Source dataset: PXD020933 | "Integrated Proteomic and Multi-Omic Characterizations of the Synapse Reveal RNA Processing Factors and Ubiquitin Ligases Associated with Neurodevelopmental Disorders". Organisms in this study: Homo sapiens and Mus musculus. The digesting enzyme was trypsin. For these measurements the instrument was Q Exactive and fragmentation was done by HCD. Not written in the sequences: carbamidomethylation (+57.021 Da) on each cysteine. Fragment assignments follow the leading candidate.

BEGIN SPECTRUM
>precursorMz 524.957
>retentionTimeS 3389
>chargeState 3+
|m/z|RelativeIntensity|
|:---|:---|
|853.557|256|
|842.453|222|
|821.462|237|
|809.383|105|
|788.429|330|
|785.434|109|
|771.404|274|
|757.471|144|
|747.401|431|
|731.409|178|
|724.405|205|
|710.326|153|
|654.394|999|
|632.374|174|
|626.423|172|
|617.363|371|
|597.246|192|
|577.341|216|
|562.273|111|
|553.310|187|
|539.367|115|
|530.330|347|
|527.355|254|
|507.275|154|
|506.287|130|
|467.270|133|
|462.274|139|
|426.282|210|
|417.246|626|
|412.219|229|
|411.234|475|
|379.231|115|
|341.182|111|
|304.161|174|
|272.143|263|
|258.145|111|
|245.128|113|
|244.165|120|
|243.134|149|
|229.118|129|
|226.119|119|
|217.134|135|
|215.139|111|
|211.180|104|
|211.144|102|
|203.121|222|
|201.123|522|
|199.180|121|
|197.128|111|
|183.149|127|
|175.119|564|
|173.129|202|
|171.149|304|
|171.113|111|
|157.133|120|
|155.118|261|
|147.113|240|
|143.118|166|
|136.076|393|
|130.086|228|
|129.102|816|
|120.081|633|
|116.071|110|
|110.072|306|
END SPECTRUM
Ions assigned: y1+ (175.119) | y2+ (304.161) | y3+ (417.246) | b4+ (426.282) | y4+ (530.330) | b5+ (539.367) | y5+ (617.363) | b6+ (654.394) | y6+ (731.409) | y7-NH3+ (771.404) | b7+ (785.434) | y7+ (788.429) | b8+ (842.453)
Likeliest peptide: IRGVIDMGNSLIER
Confidence: 0.99
Intensity explained: 30%
Stretches of unproven order: I1-V4